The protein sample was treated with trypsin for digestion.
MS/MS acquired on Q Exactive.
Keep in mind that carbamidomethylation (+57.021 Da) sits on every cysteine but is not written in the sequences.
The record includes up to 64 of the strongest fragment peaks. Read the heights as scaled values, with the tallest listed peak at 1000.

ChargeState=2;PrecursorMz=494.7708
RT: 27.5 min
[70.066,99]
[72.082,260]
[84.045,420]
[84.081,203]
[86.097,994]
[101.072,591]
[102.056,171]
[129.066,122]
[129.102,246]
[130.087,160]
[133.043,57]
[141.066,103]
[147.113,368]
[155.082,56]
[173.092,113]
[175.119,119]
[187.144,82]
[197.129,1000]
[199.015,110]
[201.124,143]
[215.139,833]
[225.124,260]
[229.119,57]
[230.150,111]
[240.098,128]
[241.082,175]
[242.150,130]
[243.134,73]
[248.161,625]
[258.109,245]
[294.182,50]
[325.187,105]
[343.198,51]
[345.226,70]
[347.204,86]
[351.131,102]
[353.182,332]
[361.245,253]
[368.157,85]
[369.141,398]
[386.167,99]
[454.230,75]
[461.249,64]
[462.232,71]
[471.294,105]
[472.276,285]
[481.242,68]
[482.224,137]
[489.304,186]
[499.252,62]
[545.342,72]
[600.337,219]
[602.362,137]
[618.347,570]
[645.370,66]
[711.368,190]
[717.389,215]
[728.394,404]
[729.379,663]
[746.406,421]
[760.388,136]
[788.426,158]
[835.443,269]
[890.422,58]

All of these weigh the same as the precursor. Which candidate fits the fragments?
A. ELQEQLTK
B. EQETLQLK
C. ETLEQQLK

A, sequence ELQEQLTK. The b and y ions that match come to 7 for A, 2 for B and 1 for C.

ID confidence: 0.99
Fragment annotation: imm(E-H2O) = 84.045, imm(K-NH3) = 84.081, imm(L/I) = 86.097, imm(Q) = 101.072, a1 = 102.056, y1-H2O = 129.102, y1-NH3 = 130.087, y1 = 147.113, a2 = 215.139, b2-H2O = 225.124, y2-H2O = 230.150, int. QE-H2O = 240.098, int. LQ = 242.150, b2 = 243.134, y2 = 248.161, int. QE = 258.109, a3 = 343.198, b3-H2O = 353.182, y3 = 361.245, int. QEQ-H2O = 368.157, int. QEQ = 386.167, y4-H2O = 471.294, y4-NH3 = 472.276, b4-H2O = 482.224, y4 = 489.304, int. LQEQ = 499.252, y5-H2O = 600.337, y5 = 618.347, y6-H2O = 728.394, y6-NH3 = 729.379, y6 = 746.406